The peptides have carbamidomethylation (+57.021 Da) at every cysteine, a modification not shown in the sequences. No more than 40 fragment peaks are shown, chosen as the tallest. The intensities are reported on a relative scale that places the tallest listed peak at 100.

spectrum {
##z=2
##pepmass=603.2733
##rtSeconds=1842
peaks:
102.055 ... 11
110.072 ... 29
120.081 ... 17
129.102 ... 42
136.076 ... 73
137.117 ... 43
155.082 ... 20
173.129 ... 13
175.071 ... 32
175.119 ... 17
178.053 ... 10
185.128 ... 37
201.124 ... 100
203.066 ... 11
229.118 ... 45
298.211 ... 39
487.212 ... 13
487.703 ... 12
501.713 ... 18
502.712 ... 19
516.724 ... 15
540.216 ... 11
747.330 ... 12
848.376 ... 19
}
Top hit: DLETSCSDIR[Label:13C(6)15N(4)] [very high]
Modifications: a heavy SILAC label on R10
Formula: C40[13C]6H78N10[15N]4O21S
Theoretical neutral mass: 1204.5269 Da
Mass error: +4.2 ppm
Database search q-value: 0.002
From protein: Dynactin subunit 1 (DCTN1, Q14203)
Location: 786-795
Order not shown by the fragments: D1-L2, S5-D8
Fragment annotation:
* 102.06 = imm(E)
* 185.13 = y1
* 201.12 = a2
* 229.12 = b2
* 298.21 = y2
* 747.33 = y6
* 848.38 = y7

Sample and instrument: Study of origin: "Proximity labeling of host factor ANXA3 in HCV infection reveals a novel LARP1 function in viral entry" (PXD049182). Recorded for this sample: organism: Homo sapiens; hepatitis C virus; strain: Huh7.5; material: cell lysate streptavidin pull-down; extract: biotinylated proteins, streptavidin enrichment, in-gel trypsin digest. Proteolysis: trypsin. Note that the data were acquired on Q Exactive with HCD fragmentation.